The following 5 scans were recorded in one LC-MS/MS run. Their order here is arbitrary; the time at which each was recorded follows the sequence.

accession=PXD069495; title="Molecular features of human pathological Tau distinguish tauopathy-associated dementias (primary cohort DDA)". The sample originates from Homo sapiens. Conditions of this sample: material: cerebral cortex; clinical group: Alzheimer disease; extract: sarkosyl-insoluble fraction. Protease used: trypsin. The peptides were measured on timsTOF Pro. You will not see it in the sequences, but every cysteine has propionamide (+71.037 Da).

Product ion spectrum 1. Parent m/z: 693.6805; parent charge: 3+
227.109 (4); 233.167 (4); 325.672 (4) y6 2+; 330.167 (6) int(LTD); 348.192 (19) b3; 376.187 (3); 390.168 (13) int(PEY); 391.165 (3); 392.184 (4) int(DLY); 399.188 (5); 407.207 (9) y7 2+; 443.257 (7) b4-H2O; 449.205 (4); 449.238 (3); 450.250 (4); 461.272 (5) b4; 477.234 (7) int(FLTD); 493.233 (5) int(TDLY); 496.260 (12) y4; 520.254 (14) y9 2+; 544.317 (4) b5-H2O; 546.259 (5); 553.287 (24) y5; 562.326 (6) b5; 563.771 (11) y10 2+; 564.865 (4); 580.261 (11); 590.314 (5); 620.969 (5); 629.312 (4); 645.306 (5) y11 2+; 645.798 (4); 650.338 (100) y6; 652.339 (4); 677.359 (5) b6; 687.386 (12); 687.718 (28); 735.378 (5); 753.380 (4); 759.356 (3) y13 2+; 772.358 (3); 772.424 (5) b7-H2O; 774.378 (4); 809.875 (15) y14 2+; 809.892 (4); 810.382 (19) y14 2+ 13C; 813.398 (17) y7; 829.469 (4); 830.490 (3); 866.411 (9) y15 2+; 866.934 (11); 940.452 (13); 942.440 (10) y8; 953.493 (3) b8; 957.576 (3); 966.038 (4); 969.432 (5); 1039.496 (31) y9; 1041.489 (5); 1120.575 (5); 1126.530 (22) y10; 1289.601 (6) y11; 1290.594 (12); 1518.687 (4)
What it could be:
1. SLFLTDLYSPEYPGPSHR, 99%
Eluted at 77.3 min

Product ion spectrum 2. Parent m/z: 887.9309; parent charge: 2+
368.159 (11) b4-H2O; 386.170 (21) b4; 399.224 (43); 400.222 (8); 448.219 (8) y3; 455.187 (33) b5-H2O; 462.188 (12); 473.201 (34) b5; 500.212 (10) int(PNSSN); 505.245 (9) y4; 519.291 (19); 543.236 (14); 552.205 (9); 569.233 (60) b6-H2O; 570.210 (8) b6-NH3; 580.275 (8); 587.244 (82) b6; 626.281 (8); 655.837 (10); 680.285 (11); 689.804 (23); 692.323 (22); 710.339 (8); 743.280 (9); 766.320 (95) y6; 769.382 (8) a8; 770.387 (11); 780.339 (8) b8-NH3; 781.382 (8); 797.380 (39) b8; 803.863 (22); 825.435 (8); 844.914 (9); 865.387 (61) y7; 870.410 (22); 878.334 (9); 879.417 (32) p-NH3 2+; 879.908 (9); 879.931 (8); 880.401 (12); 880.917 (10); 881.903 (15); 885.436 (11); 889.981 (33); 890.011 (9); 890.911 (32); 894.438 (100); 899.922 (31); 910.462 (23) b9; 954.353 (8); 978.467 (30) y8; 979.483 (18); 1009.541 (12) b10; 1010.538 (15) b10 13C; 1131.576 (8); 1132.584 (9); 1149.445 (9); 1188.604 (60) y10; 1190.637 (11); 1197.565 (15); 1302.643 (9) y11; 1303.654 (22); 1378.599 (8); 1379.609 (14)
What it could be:
1. SPNSSNPIIVSCGWDK, 98%
Eluted at 56.8 min

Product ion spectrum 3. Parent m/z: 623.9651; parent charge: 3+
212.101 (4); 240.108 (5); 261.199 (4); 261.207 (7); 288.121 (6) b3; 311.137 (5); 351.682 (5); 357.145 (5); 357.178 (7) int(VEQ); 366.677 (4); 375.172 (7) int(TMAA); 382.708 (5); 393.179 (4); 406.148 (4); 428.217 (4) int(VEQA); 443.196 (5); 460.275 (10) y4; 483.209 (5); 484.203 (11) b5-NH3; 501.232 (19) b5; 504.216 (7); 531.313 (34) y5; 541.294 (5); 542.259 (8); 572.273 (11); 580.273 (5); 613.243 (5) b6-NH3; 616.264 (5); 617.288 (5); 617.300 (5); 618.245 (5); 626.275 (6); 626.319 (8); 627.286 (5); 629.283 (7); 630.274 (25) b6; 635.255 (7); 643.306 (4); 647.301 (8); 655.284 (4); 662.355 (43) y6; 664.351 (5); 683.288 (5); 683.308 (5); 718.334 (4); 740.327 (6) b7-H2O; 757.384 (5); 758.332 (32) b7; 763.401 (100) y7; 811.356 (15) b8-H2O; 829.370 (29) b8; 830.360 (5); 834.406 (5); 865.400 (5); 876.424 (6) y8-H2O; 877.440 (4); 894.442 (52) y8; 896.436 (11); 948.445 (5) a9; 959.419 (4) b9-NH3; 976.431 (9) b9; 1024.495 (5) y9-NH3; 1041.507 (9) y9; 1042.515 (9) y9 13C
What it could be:
1. N(deam)ATNVEQAFMTMAAEIK, 85%
2. NATN(deam)VEQAFMTMAAEIK, 10%
Same sequence; the site is what is uncertain.
Eluted at 100.0 min

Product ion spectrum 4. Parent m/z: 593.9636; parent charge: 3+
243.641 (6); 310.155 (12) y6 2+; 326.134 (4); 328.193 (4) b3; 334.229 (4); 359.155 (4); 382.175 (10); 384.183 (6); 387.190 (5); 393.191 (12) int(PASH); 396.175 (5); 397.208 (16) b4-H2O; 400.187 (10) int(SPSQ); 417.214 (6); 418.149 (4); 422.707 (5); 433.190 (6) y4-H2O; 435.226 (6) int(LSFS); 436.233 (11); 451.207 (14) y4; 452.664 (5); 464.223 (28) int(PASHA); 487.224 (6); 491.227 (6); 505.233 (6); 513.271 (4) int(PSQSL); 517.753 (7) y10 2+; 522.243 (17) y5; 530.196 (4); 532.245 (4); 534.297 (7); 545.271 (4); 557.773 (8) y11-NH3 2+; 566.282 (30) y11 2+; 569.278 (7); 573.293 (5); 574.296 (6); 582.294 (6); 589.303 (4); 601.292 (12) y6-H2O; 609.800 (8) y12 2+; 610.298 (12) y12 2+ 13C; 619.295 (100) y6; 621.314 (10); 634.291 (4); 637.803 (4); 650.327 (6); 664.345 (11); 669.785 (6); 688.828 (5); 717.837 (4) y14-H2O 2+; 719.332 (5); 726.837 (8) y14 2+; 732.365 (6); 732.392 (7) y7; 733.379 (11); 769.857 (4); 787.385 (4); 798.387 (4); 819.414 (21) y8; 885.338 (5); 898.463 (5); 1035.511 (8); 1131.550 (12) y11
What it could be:
1. VDLSFSPSQSLPASHAH, 99%
Eluted at 55.1 min

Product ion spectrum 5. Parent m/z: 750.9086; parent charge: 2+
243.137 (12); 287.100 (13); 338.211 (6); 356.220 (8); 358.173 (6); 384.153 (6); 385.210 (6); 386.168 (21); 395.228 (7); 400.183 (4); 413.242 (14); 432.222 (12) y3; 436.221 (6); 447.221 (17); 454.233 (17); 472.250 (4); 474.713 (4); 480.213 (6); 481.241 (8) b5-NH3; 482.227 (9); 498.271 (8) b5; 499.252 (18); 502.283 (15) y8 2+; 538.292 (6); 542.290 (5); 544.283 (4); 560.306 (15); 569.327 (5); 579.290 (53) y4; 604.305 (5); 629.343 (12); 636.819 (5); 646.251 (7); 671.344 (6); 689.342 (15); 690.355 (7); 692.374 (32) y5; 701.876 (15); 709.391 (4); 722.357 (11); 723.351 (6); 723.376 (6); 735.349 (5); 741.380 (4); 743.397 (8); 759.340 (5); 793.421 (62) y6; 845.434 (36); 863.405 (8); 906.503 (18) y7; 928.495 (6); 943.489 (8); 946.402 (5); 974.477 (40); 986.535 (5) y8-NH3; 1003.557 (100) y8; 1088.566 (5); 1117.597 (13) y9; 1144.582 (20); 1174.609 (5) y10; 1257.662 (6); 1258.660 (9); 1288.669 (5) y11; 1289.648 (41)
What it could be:
1. VINGNPITIFQER, 99%
Eluted at 72.3 min